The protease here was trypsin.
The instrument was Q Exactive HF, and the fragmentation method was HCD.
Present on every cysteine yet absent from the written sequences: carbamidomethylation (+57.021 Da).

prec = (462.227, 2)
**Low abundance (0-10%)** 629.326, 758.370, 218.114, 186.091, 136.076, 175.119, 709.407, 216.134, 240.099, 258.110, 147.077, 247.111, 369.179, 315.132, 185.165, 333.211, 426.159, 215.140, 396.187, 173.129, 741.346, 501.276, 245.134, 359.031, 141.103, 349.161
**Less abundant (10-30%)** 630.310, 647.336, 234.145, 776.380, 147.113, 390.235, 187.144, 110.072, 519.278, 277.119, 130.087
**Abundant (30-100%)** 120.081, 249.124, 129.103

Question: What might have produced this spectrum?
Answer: FEQEGVSK
Estimated probability: 0.99
Close rivals: none found

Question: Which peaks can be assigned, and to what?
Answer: 120.08 -> Imm-F, 129.10 -> y1-H2O, 130.09 -> y1-NH3, 147.11 -> y1, 216.13 -> y2-H2O, 234.15 -> y2, 240.10 -> int. EQ-H2O, 249.12 -> a2, 258.11 -> int. EQ, 277.12 -> b2, 315.13 -> int. QEG, 333.21 -> y3, 390.24 -> y4, 519.28 -> y5, 629.33 -> y6-H2O, 630.31 -> y6-NH3, 647.34 -> y6, 758.37 -> y7-H2O, 776.38 -> y7

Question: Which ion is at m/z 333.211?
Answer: m/z 333.211 = y3; the last 3 residues (VSK), charge 1+.

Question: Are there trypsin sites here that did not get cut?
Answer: Zero.